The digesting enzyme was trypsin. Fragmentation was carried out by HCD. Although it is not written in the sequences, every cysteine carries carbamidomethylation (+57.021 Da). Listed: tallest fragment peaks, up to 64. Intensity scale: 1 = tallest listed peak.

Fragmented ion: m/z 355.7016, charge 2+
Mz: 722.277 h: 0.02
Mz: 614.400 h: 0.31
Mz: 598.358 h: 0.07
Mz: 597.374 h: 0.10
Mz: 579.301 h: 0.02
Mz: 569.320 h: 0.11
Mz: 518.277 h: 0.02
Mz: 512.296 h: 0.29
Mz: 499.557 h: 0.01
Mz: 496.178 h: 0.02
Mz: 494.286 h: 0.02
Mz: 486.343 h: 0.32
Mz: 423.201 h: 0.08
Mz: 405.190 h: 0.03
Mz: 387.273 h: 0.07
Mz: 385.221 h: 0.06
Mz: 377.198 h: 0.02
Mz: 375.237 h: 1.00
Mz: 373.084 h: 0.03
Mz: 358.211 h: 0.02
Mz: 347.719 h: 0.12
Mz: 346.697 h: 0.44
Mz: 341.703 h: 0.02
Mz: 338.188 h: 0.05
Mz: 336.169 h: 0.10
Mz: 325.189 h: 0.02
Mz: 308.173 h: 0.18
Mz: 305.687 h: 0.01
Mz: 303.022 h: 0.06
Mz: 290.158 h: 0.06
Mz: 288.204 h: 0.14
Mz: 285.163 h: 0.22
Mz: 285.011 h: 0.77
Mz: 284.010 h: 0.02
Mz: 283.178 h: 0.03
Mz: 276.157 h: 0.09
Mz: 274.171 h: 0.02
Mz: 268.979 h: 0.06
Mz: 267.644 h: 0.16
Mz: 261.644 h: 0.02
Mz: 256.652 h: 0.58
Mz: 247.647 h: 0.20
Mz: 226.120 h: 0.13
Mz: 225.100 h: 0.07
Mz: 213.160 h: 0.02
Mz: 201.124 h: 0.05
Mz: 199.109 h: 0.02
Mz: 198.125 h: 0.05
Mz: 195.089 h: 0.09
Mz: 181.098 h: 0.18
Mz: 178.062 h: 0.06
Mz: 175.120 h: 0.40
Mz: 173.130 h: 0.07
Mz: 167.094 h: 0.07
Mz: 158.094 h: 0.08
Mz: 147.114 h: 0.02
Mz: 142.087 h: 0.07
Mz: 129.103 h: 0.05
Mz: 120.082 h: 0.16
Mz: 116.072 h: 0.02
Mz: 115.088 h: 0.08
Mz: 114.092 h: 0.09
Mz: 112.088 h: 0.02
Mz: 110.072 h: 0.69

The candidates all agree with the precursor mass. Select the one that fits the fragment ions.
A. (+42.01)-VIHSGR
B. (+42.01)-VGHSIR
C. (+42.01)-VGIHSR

(+42.01)-VGHSIR, candidate B. b and y ions matched to peaks: 4 for A, 11 for B and 7 for C.

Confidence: confident
Assignments: 110.072 imm(H), 112.088 imm(R-NH3), 114.092 a1, 142.087 b1, 158.094 y1-NH3, 167.094 int(GH-CO), 173.130 int(SI-CO), 175.120 y1, 181.098 b2-H2O, 195.089 int(GH), 199.109 b2, 201.124 int(SI), 225.100 int(HS), 247.647 y4-H2O^2, 256.652 y4^2, 276.157 y5-H2O^2, 285.163 y5^2, 288.204 y2, 308.173 a3, 336.169 b3, 346.697 precursor-H2O^2, 358.211 y3-NH3, 375.237 y3, 405.190 b4-H2O, 423.201 b4, 494.286 y4-H2O, 512.296 y4, 518.277 b5-H2O, 569.320 y5